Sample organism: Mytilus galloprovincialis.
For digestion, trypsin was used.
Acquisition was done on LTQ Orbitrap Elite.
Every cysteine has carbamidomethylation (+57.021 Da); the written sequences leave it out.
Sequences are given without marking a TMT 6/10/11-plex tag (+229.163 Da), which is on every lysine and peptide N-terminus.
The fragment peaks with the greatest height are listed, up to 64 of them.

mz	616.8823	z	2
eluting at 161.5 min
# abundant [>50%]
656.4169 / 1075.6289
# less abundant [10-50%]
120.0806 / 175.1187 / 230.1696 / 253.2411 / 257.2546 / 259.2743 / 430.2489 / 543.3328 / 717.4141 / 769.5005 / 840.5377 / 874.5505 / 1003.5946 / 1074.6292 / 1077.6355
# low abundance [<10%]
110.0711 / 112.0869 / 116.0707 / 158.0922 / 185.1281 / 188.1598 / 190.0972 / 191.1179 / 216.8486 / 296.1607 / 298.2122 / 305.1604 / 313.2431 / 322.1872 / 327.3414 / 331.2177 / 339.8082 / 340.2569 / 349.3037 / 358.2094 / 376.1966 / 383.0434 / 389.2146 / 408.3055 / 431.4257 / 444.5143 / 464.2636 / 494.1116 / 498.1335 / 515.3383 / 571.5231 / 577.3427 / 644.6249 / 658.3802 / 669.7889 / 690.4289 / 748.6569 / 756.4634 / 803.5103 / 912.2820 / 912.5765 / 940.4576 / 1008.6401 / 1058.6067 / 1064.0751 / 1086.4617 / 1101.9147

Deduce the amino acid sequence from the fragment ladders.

The precursor appears at m/z 616.8823 with charge 2+; its neutral mass is 1231.750 Da.

y series, read from the C-terminus, beginning at water plus a proton (19.018):
y1 175.1187: +156.1009 = R
y2 322.1872: +147.0685 = F
y4 464.2636: +142.0764 = possibly A + A
y5 577.3427: +113.0791 = L/I
y6 690.4289: +113.0862 = L/I
y7 803.5103: +113.0814 = L/I
y8 874.5505: +71.0402 = A
How far from the last y ion to MH+? 358.21 = E with the terminal +229.16

b series read N-terminus first; origin at a proton (1.007):
b2 430.2489: +429.2416 = a gap that fits A + E, after taking off the terminal +229.16 (order open)
b3 543.3328: +113.0839 = L/I
b4 656.4169: +113.0841 = L/I
b5 769.5005: +113.0836 = L/I
b6 840.5377: +71.0372 = A
The last b ion falls 374.21 short of MH+ minus water, which corresponds to residues not identified by this step

Across the two ladders, b 840.5377 to the complement of y 322.1872: 71.04 = A

The spectrum is assigned to EAIILAAFR, calculated mass 1231.749 Da. The masses do not tell L from I, so that choice is not read from the ladders.

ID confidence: firm, 99%
Peak labels: y1 +R = 175.1187; y2 +F = 322.1872; y4 +AA = 464.2636; y5 +L = 577.3427; y6 +I = 690.4289; y7 +I = 803.5103; y8 +A = 874.5505; b2 +EA = 430.2489; b3 +I = 543.3328; b4 +I = 656.4169; b5 +L = 769.5005; b6 +A = 840.5377; y1-17 = 158.0922; y2-17 = 305.1604; y3-17 = 376.1966; a1 = 331.2177; a3 = 515.3383; internal AII = 298.2122; internal IIL = 340.2569; imm R-17 = 112.0869; imm F = 120.0806; tag ion = 230.1696